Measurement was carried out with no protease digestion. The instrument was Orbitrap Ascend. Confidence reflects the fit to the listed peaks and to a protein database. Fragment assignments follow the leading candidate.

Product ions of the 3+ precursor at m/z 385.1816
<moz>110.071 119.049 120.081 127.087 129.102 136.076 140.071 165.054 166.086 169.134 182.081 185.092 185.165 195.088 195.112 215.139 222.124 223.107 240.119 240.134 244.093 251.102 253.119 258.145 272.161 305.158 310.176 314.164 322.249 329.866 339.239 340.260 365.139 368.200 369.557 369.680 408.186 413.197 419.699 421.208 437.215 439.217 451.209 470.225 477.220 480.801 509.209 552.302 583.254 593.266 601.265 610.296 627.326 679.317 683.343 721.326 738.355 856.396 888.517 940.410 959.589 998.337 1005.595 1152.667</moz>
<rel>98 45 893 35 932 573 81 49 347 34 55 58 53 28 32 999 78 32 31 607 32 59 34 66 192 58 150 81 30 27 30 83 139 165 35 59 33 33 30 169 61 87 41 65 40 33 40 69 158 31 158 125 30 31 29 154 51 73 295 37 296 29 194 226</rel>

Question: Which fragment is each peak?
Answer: 110.07 -> H immonium, 120.08 -> F immonium, 136.08 -> Y immonium, 166.09 -> y1, 253.12 -> y2, 369.68 -> b6^2, 451.21 -> b7^2, 509.21 -> int HQDQ, 593.27 -> b5-NH3, 610.30 -> b5, 721.33 -> b6-NH3, 738.36 -> b6

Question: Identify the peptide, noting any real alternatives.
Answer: KTHQDQYSF
Confidence: 98%

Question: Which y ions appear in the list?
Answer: y1 and y2.